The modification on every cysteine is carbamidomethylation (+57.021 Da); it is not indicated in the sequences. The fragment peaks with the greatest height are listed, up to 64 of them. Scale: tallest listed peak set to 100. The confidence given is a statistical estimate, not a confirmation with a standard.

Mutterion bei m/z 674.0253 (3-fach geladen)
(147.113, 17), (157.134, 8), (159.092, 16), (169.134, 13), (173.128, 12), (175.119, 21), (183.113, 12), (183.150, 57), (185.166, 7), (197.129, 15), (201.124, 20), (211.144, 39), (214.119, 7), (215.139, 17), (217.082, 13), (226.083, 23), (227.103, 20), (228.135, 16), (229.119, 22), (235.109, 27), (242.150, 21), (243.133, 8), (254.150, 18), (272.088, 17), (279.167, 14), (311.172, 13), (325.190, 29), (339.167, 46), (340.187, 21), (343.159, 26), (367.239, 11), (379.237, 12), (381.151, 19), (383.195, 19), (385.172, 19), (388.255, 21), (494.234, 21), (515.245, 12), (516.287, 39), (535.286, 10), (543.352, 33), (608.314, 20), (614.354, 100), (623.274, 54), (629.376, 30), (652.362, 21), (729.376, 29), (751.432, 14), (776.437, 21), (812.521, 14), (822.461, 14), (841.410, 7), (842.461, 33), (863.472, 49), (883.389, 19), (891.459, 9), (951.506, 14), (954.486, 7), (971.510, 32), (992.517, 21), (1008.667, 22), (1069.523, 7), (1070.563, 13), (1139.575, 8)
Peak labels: y1 (147.113), y3 (388.255), y5 (652.362), y6 (751.432), y7 (822.461), y8 (951.506), b2 (217.082), b5 (515.245)
Proposed peptide: SEANILVNDLEAVYTQLK
Est. probability: 90%
Modifications: none
Molecular formula: C89H146N22O31
Monoisotopic mass: 2019.0524 Da
Intensity explained: 9%
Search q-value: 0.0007

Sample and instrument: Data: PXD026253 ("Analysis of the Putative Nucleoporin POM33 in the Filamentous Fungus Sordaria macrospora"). The sample was taken from Sordaria macrospora. Mycelium grown 3 d in liquid BMM; anti-TagRFP-T immunoprecipitation on Protein G Dynabeads; SDS-PAGE, lanes cut into 4 pieces, tryptic in-gel digestion, C18 StageTips; nanoLC C18 94 min gradient, Q Exactive HF, top10 HCD DDA; MaxQuant LFQ. Enzyme: trypsin. The instrument used was Q Exactive HF. Processing: isotope clusters collapsed and converted to charge 1; other peaks left as measured.